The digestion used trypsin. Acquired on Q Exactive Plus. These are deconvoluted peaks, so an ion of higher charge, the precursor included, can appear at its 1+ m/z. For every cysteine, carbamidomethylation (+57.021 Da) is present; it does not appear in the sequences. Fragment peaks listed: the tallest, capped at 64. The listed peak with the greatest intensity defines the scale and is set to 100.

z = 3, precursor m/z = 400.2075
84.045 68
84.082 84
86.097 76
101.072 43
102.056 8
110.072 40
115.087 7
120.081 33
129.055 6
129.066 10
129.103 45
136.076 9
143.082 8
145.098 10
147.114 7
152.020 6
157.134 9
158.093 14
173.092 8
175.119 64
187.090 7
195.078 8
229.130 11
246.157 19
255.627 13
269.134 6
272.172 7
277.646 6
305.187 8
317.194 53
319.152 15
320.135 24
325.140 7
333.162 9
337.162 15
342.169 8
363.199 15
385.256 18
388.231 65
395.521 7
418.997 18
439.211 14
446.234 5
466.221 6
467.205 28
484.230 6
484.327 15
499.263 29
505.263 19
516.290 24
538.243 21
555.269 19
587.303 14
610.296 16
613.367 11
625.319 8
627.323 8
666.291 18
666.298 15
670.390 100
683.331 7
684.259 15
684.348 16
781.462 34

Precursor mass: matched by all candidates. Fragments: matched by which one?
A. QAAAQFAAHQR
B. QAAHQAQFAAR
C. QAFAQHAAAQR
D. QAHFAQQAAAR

Selected: D, QAHFAQQAAAR. The matched b and y ions number 1 for A, 3 for B, 4 for C and 10 for D.

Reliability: near certain, 99%
Assigned peaks:
84.045 → Q-NH3 immonium
101.072 → a1+
110.072 → H immonium
115.087 → int(AA-CO)
120.081 → F immonium
143.082 → int(AA)
158.093 → y1-NH3+
175.119 → y1+
229.130 → y2-NH3+
246.157 → y2+
269.134 → b5-H2O++
317.194 → y3+
319.152 → b3-H2O+
320.135 → b3-NH3+
333.162 → b6-H2O++
337.162 → b3+
342.169 → b6++
388.231 → y4+
466.221 → b4-H2O+
467.205 → b4-NH3+
484.230 → b4+
499.263 → y5-NH3+
516.290 → y5+
538.243 → b5-NH3+
555.269 → b5+
627.323 → y6-NH3+
666.298 → b6-NH3+
683.331 → b6+